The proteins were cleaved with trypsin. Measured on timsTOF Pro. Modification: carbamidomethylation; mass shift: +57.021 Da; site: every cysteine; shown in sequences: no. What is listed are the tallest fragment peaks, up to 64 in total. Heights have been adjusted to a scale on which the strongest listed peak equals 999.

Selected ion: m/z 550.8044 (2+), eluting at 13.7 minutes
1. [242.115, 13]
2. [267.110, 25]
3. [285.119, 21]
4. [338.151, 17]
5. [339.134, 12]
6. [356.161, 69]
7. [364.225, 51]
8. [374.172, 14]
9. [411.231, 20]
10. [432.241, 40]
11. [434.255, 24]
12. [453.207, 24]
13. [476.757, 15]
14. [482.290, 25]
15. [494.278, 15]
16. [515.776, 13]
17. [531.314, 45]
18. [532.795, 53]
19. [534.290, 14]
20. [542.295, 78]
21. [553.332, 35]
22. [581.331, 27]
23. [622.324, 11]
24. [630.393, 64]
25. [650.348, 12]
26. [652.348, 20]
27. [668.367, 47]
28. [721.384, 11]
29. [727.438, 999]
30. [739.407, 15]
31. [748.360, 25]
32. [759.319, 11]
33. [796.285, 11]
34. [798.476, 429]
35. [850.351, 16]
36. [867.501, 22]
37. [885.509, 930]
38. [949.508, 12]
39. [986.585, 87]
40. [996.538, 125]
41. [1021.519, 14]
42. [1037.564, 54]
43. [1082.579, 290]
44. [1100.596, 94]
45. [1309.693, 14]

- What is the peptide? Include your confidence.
  1) NTSAPVVDVAK (confidence 99%)

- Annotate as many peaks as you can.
  b3-H2O (285.12); b4-H2O (356.16); y7 2+ (364.23); b4 (374.17); y4 (432.24); y9-H2O 2+ (434.26); b5-H2O (453.21); y5 (531.31); p-NH3 2+ (542.30); internal-PVVDVA (581.33); y6 (630.39); y7 (727.44); y8 (798.48); y9-H2O (867.50); y9 (885.51); p (1100.60)

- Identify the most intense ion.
  The peak at m/z 727.438 comes from y7, that is, the last 7 residues (PVVDVAK), charge 1+.